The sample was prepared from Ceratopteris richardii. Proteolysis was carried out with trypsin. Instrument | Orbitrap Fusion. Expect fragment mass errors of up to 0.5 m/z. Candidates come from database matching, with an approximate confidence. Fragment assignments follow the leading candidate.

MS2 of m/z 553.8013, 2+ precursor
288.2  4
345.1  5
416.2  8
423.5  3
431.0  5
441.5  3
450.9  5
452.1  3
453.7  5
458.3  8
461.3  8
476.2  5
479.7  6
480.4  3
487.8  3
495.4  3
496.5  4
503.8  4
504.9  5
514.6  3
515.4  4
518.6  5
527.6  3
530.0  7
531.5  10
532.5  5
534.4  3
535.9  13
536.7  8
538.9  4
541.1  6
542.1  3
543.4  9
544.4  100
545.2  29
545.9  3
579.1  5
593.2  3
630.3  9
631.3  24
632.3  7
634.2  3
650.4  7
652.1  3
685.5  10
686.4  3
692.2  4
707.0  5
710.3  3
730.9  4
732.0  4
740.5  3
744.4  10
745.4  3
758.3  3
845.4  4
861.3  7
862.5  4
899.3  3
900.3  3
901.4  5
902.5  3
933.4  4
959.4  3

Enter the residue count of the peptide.
It contains 10 residues.

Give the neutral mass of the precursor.
(m/z − 1.00728) × 2 = 1105.588 Da.

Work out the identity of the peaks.
288.2: y2 +LR
416.2: y3 +Q
631.3: y5 +TN
744.4: y6 +I
845.4: y7 +T
476.2: b5
345.1: b4-18
458.3: b5-18
544.4: p-18^2+
632.3: y5 iso1
745.4: y6 iso1

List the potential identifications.
FGGTITNQLR
Estimated confidence: 0.99

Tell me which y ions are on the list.
y2, y3, y5, y6 and y7.

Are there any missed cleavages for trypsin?
Zero.

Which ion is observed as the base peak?
At m/z 544.4 the ion is p-18^2+, which denotes the whole peptide after loss of water.